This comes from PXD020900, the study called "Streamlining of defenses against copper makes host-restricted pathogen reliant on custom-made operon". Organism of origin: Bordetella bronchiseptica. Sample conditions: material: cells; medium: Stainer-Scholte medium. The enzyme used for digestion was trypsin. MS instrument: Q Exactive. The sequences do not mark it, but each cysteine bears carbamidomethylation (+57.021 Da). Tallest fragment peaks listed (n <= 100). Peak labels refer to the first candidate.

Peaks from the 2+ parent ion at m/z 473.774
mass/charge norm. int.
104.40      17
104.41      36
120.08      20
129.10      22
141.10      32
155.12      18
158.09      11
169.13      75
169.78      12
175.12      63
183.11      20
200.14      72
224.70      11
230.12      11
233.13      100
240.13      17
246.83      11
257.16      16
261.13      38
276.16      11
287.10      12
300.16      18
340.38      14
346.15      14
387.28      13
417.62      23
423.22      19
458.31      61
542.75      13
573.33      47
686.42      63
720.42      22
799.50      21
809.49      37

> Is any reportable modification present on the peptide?
Yes, it is modified: oxidation on M1.

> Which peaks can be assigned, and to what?
m/z 175.12: y1 +R
m/z 387.28: y3 +LV
m/z 458.31: y4 +A
m/z 573.33: y5 +D
m/z 686.42: y6 +L
m/z 799.50: y7 +L
m/z 261.13: b2 +M[Oxidation]L
m/z 158.09: y1-NH3
m/z 257.16: y2-NH3
m/z 233.13: a2
m/z 300.16: internal LDA

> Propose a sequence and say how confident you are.
M[Oxidation]LLDALVR - near certain

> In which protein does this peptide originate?
Succinate dehydrogenase iron-sulfur subunit (L490_3451, A0ABR4RIG5), residues 37 to 44.